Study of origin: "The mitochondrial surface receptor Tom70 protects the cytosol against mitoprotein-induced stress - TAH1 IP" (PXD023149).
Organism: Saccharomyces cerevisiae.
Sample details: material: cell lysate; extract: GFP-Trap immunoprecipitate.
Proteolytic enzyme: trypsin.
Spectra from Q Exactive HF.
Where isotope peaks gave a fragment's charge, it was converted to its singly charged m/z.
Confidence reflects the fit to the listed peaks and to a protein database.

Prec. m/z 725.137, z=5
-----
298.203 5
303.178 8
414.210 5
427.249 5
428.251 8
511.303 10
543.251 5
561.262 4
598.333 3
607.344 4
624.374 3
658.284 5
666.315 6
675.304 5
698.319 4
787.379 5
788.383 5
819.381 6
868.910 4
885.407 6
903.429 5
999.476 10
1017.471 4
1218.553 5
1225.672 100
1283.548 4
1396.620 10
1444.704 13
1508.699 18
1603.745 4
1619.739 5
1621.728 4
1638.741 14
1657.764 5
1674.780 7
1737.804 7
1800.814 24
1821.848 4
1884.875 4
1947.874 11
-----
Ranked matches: no peptide assigned
Measured neutral mass: 3620.649 Da